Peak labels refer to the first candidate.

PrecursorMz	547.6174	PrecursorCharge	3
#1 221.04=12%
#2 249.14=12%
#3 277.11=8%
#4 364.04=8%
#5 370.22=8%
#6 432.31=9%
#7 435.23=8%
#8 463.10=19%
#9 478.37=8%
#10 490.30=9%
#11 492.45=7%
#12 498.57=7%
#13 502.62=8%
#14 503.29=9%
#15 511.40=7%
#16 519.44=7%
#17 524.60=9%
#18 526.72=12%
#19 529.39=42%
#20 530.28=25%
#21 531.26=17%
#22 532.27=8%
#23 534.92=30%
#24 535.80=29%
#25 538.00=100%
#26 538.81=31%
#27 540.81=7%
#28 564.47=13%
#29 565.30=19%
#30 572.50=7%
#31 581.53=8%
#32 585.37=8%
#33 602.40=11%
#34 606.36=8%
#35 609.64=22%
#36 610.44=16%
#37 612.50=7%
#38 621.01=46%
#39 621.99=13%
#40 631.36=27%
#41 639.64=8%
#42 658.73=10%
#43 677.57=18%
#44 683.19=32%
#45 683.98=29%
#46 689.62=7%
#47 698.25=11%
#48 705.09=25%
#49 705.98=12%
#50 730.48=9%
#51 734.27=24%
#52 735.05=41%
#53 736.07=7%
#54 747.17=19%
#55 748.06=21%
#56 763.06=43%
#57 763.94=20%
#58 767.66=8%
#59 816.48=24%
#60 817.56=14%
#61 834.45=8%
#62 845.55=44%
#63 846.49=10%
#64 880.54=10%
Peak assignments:
| m/z | ion |
|---|---|
| 565.30 | y4 |
| 564.47 | y9^2 |
| 585.37 | b5 |
| 698.25 | b6 +L |
Peptide call: RIEDALNTYYQVR (very likely, 90%)
Formula: C72H113N21O23
Calculated monoisotopic mass: 1639.8318 Da
Explained intensity: 5%
Stretches of unproven order: R1-D4, N7-Y9, Y10-R13

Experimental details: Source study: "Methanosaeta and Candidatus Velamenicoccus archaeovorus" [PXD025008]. Recorded for this sample: run type: fraction series; organism: Methanosaeta and Candidatus Velamenicoccus archaeovorus (enrichment culture); material: cells; medium: methanogenic medium with limonene as carbon source; extract: 10 000 S pellet (10kS cells); fraction: gel slice 02. Peptides were generated by digestion with trypsin. Spectra from LTQ Orbitrap Velos, fragmentation method CID. Low-resolution MS/MS; allow 0.5 m/z on fragment masses.